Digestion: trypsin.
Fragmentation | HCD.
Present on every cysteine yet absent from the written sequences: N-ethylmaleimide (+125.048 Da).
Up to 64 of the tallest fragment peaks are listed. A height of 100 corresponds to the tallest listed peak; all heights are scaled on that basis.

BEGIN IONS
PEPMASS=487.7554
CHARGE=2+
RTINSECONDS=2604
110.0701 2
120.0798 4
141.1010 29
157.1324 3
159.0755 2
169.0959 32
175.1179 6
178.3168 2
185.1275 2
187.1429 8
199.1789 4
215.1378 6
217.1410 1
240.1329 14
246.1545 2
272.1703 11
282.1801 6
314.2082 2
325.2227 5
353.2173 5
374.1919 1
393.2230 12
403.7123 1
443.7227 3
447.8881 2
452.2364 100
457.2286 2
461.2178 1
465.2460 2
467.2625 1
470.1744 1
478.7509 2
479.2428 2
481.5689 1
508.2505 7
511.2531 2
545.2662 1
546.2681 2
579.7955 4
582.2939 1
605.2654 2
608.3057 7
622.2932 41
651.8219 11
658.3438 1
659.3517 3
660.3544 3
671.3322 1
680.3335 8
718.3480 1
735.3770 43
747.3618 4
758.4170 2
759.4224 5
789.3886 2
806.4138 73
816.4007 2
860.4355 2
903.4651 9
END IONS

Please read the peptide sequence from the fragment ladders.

Precursor m/z 487.7554, charge 2+, neutral mass 973.496 Da.

Reading the y ions from the C-terminus, with water plus a proton (19.018) as the start:
y1 175.1179: +156.1001 = R
y2 246.1545: +71.0366 = A
y3 393.2230: +147.0685 = F
y4 508.2505: +115.0275 = D
y5 622.2932: +114.0427 = N
y6 735.3770: +113.0838 = L/I
y7 806.4138: +71.0368 = A
y8 903.4651: +97.0513 = P
Delta mass, final y ion to intact peptide (MH+): 71.04 = A

b-ion series, N-terminus onward, starting at 1.007 (a proton):
b2 169.0959: +168.0886 = a gap that may be A + P (this step gives no order)
b3 240.1329: +71.0370 = A
b4 353.2173: +113.0844 = L/I
b5 467.2625: +114.0452 = N

Spectrum assigned to APALNDFAR (calc. 973.498 Da). The steps do not tell L from I, so the letters chosen there are not shown by the ladders.

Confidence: 0.99
Interpreted peaks:
120.08	immonium F
141.10	a2
157.13	int. AL-CO
169.10	b2
175.12	y1
185.13	int. AL
240.13	b3
246.15	y2
282.18	int. PAL
325.22	a4
353.22	b4
393.22	y3
403.71	y7²⁺
443.72	y8-NH3²⁺
452.24	y8²⁺
467.26	b5
478.75	prec-H2O²⁺
479.24	prec-NH3²⁺
508.25	y4
511.25	int. PALND
605.27	y5-NH3
622.29	y5
718.35	y6-NH3
735.38	y6
789.39	y7-NH3
806.41	y7
903.47	y8